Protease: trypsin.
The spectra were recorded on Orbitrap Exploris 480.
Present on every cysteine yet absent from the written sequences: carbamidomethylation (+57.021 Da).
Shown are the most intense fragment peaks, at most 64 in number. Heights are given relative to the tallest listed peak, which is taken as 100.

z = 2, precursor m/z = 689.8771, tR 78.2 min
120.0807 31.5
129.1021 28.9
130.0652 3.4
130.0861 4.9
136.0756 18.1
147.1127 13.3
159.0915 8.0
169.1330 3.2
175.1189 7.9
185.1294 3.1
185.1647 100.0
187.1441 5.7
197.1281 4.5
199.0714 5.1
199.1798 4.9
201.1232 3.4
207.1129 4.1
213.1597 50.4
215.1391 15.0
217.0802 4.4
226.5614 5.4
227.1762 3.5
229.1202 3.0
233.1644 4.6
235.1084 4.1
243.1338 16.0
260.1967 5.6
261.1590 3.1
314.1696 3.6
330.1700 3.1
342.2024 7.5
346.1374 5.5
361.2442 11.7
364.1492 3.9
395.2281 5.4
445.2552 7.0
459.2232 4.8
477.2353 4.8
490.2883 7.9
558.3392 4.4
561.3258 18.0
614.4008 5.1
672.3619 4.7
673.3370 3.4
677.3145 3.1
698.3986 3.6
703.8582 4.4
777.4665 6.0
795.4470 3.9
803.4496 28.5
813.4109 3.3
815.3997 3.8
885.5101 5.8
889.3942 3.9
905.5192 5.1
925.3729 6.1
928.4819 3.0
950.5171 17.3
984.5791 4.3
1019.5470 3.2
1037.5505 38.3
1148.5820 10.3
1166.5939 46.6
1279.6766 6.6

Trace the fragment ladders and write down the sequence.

The precursor ion at m/z 689.8771 carries charge 2+, so its neutral mass is 1377.740 Da.

y ladder, read from the C-terminal end, beginning with water plus a proton (19.018):
y1 147.1127: +128.0949 = K
y2 260.1967: +113.0840 = L/I
y3 361.2442: +101.0475 = T
y4 490.2883: +129.0441 = E
y5 561.3258: +71.0375 = A
y7 803.4496: +242.1238 = perhaps E + L/I, or K + N (order unknown)
y8 950.5171: +147.0675 = F
y9 1037.5505: +87.0334 = S
y10 1166.5939: +129.0434 = E
y11 1279.6766: +113.0827 = L/I
Delta (MH+ - last y): 99.07 = V

b series read N-terminus first; origin at a proton (1.007):
b2 213.1597: +212.1524 = perhaps L/I + V (order unknown)
b3 342.2024: +129.0427 = E

So far the sequence reads VLESF{242.1238}AETLK, with masses in place of the unread parts. Mass does not tell L from I, so L stands for either.

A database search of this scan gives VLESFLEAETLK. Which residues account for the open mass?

- LE: calculated 242.127, observed 242.1238
Total: 1377.739 Da calculated, 1377.740 Da from the precursor.

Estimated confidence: almost certain, 99%
Fragment annotation: 120.0807 = imm. F | 129.1021 = y1-H2O | 130.0861 = y1-NH3 | 147.1127 = y1 | 185.1647 = a2 | 187.1441 = internal-TL-CO | 197.1281 = internal-TL-H2O | 199.0714 = internal-ES-H2O | 207.1129 = internal-SF-CO | 213.1597 = b2 | 215.1391 = internal-TL | 217.0802 = internal-ES | 233.1644 = internal-FL-CO | 235.1084 = internal-SF | 243.1338 = internal-LE | 260.1967 = y2 | 261.1590 = internal-FL | 314.1696 = internal-LEA | 342.2024 = b3 | 346.1374 = internal-ESF-H2O | 361.2442 = y3 | 364.1492 = internal-ESF | 477.2353 = internal-LESF | 490.2883 = y4 | 561.3258 = y5 | 672.3619 = y6-H2O | 673.3370 = y6-NH3 | 803.4496 = y7 | 950.5171 = y8 | 1019.5470 = y9-H2O | 1037.5505 = y9 | 1148.5820 = y10-H2O | 1166.5939 = y10 | 1279.6766 = y11